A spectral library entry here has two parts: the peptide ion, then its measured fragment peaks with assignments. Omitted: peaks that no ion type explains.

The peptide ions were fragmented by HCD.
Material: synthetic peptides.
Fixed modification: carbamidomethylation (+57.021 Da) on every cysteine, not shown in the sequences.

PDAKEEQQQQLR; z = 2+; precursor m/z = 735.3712
<pre>
175.118 = 887 = y1
200.139 = 612 = internal-AK
213.087 = 533 = b2
284.123 = 1409 = b3
288.202 = 460 = y2
412.218 = 1129 = b4
416.262 = 573 = y3
523.252 = 781 = b5-H2O
541.261 = 1047 = b5
544.317 = 733 = y4
593.815 = 1883 = y9++
620.823 = 449 = y10-NH3++
629.331 = 10000 = y10++
670.304 = 481 = b6
672.381 = 1139 = y5
686.846 = 1865 = y11++
726.370 = 2695 = precursor-H2O++
726.865 = 4540 = precursor-NH3++
798.353 = 535 = b7
800.442 = 1772 = y6
929.481 = 2157 = y7
1054.477 = 567 = b9
1058.525 = 3563 = y8
1186.614 = 432 = y9
1295.628 = 391 = b11
</pre>
Match confidence: 0.99

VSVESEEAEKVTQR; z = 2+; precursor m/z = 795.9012
<pre>
159.112 = 444 = a2
175.118 = 1399 = y1
187.107 = 1497 = b2
229.117 = 676 = internal-VE
268.166 = 2769 = b3-H2O
286.176 = 895 = b3
298.139 = 455 = internal-SVE-H2O
316.149 = 1477 = internal-SVE
397.205 = 534 = b4-H2O
404.225 = 4660 = y3
415.217 = 1489 = b4
503.294 = 2995 = y4
545.273 = 440 = y9++
588.797 = 4994 = y10++
613.285 = 580 = b6-H2O
631.389 = 3975 = y5
644.307 = 477 = y11-H2O++
653.315 = 4881 = y11++
702.851 = 10000 = y12++
737.362 = 996 = y13-H2O++
742.335 = 816 = b7-H2O
746.369 = 7309 = y13++
760.442 = 2812 = y6
786.900 = 7380 = precursor-H2O++
831.477 = 4766 = y7
960.518 = 4004 = y8
1071.562 = 638 = y9-H2O
1088.521 = 712 = b10
1089.547 = 3959 = y9
1176.588 = 6784 = y10
1187.573 = 2183 = b11
1287.598 = 602 = y11-H2O
1288.640 = 737 = b12
1305.630 = 3770 = y11
1404.709 = 1290 = y12
1416.699 = 725 = b13
</pre>
Match confidence: 0.99

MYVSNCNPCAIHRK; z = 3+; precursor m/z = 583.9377
<pre>
104.052 = 1433 = immonium M
110.071 = 1683 = immonium H
129.102 = 9480 = y1-H2O
130.086 = 1569 = y1-NH3
133.043 = 1766 = immonium C(cam)
136.075 = 2883 = immonium Y
147.113 = 3212 = y1
267.116 = 10000 = a2
275.080 = 843 = internal-NC
295.110 = 2808 = b2
303.216 = 1027 = y2
440.273 = 986 = y3
578.277 = 1892 = y9++
635.305 = 1564 = y10++
670.307 = 802 = y11-NH3++
678.815 = 5351 = y11++
719.848 = 832 = y12-NH3++
728.353 = 6218 = y12++
809.885 = 1661 = y13++
881.476 = 4497 = y7
995.516 = 1138 = y8
</pre>
Match confidence: 0.99

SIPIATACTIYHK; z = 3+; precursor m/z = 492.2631
<pre>
110.071 = 1816 = immonium H
129.102 = 1295 = y1-H2O
130.086 = 474 = y1-NH3
133.043 = 810 = immonium C(cam)
136.076 = 377 = immonium Y
147.113 = 1371 = y1
173.092 = 497 = internal-AT
173.128 = 10000 = a2
183.149 = 6782 = internal-IP-CO
185.129 = 355 = internal-IA
201.123 = 1437 = b2
211.144 = 2869 = internal-IP
215.138 = 729 = internal-TI
266.161 = 651 = y2-H2O
282.181 = 1255 = internal-PIA
284.171 = 1555 = y2
301.129 = 688 = internal-YH
383.228 = 984 = internal-PIAT
411.203 = 417 = y6++
425.556 = 1181 = y11+++
446.722 = 708 = y7++
447.234 = 2224 = y3
454.268 = 629 = internal-PIATA
497.244 = 854 = y8++
523.757 = 517 = y9-H2O++
532.763 = 1851 = y9++
533.267 = 2030 = y9++ isotope
560.319 = 1075 = y4
589.308 = 441 = y10++
628.829 = 334 = y11-H2O++
637.830 = 1411 = y11++
661.368 = 1614 = y5
821.398 = 1302 = y6
892.432 = 1445 = y7
993.481 = 1735 = y8
1046.503 = 518 = y9-H2O
1064.519 = 3787 = y9
1177.603 = 457 = y10
</pre>
Match confidence: 0.99